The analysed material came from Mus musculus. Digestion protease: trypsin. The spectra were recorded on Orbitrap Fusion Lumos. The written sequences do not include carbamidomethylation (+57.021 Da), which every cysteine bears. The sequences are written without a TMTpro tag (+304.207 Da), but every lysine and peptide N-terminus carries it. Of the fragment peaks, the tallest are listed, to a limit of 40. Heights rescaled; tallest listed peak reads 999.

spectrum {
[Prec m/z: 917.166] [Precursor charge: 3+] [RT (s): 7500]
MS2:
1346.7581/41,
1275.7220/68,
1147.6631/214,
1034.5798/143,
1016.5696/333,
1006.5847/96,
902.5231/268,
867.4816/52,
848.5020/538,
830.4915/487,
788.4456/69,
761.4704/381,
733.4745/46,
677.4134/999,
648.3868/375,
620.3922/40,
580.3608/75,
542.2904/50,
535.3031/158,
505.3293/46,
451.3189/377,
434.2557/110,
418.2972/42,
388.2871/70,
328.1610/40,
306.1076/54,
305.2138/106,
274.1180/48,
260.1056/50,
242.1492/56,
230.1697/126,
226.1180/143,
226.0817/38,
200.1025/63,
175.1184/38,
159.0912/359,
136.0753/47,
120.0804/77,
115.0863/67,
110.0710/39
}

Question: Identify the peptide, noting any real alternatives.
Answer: {"ETLLSWLQAQMQNPQPEK": "99%"}

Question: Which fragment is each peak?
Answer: 451.3189 (y1), 580.3608 (y2), 677.4134 (y3), 902.5231 (y5), 1016.5696 (y6), 434.2557 (b1), 535.3031 (b2), 648.3868 (b3), 761.4704 (b4), 848.5020 (b5), 1034.5798 (b6), 1147.6631 (b7), 1275.7220 (b8), 1346.7581 (b9), 788.4456 (y4-NH3), 830.4915 (b5-H2O), 620.3922 (a3), 733.4745 (a4), 1006.5847 (a6), 200.1025 (internal-QA), 226.1180 (internal-PQ), 242.1492 (internal-LQ), 260.1056 (internal-QM), 274.1180 (internal-SW), 328.1610 (internal-QAQ), 159.0912 (imm. W), 305.2138 (cleaved tag)

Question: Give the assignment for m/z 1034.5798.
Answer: The ion b6 accounts for m/z 1034.5798: the first 6 residues (ETLLSW), charge 1+.